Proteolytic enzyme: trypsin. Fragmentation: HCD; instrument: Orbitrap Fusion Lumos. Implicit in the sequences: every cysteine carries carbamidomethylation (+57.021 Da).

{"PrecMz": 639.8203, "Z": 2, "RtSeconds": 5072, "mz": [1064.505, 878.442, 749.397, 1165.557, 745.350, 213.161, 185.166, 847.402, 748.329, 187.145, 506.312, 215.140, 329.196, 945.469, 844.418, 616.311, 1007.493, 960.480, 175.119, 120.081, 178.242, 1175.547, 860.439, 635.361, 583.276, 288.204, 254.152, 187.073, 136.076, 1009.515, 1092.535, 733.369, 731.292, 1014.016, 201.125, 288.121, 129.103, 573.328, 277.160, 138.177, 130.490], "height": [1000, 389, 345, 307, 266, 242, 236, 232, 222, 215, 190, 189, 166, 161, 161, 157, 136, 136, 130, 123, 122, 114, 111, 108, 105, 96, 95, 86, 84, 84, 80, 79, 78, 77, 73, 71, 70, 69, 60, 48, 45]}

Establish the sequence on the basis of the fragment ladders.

Precursor m/z 639.8203, charge 2+, neutral mass 1277.626 Da.

y ladder (C-terminus first), start = water + proton (19.018):
y1 175.119: +156.101 = R
y2 288.204: +113.085 = L/I
y4 506.312: +218.108 = perhaps A + F (order unknown)
y5 635.361: +129.049 = E
y6 749.397: +114.036 = N
y7 878.442: +129.045 = E
y8 1007.493: +129.051 = E
y9 1064.505: +57.012 = G
y10 1165.557: +101.052 = T
Whole peptide (MH+) minus the last y ion: 113.08 = L/I

Reading, N- to C-terminus: LTGEENE(218.108 Da)LR (unresolved stretches are given as masses). Mass does not tell L from I, so L stands for either.

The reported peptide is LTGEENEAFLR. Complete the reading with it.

The gap of 218.108 is AF, calculated 218.106.
The peptide's calculated mass is 1277.625 Da.

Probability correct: 0.99
Peaks accounted for: 120.081 is imm F; 175.119 is y1; 187.073 is internal-GE; 187.145 is a2; 215.140 is b2; 254.152 is b3-18; 288.121 is internal-TGE; 288.204 is y2; 506.312 is y4; 583.276 is y10(2+); 635.361 is y5; 749.397 is y6; 860.439 is y7-18; 878.442 is y7; 1007.493 is y8; 1064.505 is y9; 1165.557 is y10